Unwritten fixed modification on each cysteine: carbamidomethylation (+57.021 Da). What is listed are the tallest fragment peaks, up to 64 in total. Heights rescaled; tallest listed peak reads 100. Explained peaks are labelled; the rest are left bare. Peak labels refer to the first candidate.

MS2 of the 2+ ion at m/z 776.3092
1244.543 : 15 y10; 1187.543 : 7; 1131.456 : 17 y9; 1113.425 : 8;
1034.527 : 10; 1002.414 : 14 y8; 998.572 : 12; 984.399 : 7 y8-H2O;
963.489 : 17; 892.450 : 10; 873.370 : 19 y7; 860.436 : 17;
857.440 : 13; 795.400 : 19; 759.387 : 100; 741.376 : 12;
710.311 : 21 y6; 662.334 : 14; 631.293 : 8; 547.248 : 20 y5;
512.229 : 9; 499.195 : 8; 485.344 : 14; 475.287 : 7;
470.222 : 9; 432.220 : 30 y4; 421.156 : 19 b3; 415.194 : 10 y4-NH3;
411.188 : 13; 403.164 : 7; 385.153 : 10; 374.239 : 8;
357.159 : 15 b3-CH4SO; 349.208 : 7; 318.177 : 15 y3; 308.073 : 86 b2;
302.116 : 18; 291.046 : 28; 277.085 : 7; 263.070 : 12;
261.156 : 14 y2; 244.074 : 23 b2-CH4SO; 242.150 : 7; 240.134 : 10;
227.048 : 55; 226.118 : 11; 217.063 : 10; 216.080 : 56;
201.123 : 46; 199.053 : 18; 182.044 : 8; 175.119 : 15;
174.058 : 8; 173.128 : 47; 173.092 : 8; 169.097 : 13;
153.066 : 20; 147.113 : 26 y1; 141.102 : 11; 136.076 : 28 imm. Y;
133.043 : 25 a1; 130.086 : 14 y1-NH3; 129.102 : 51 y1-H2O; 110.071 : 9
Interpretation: CM[+15.9949]IEEYYDNGNK (confidence 0.99)
Formula: C64H94N16O25S2
Monoisotopic mass: 1550.6017 Da
Precursor error: +1.4 ppm
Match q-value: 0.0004

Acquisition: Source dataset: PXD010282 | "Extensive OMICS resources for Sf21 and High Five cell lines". Organisms in this study: Spodoptera frugiperda and Trichoplusia ni. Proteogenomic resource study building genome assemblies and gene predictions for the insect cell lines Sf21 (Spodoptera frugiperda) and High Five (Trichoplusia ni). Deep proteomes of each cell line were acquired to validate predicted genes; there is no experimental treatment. Sample conditions: strain: Sf21; material: cells; extract: tryptic peptides, high pH reversed-phase prefractionated; method: MaxQuant Andromeda peak list, HCD FTMS. Digestion enzyme: trypsin. These are deconvoluted peaks, so an ion of higher charge, the precursor included, can appear at its 1+ m/z.